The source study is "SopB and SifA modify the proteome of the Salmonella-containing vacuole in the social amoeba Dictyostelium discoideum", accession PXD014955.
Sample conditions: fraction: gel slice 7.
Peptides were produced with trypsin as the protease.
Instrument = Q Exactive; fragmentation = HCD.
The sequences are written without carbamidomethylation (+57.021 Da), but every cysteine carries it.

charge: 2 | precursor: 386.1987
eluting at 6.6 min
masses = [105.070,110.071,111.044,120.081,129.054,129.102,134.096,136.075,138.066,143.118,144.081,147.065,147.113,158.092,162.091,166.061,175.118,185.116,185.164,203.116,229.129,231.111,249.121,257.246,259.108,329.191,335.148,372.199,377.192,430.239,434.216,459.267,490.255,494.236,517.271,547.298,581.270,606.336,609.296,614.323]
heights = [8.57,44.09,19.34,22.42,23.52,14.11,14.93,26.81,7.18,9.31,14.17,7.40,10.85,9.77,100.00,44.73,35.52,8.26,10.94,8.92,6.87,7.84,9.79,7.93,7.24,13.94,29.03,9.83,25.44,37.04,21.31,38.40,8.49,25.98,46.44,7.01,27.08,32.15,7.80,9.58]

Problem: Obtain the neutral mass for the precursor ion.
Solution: 770.383 Da, found by subtracting 1.00728 from the m/z and multiplying the difference by 2.

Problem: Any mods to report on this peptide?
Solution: Yes, it bears formylation on the N-terminus.

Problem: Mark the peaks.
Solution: 175.118 -> y1 +R, 459.267 -> y5, 606.336 -> y6 +F, 166.061 -> b1 +[+27.9949]-H, 158.092 -> y1-NH3, 229.129 -> y2-NH3, 138.066 -> a1, 377.192 -> precursor-H2O++, 110.071 -> imm(H), 120.081 -> imm(F)

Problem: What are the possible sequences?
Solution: {"[+27.9949]-HFGGVAR": "90%"}

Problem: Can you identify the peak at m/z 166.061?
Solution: That's b1 at m/z 166.061, in other words the first residue (H), charge 1+.

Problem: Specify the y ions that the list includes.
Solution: y1, y5 and y6.

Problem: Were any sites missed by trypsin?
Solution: The peptide contains none.

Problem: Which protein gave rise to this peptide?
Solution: Probable pyridoxal 5'-phosphate synthase subunit pdx1 (pdx1, Q54J47, Dictyostelium discoideum), residues 63 to 69.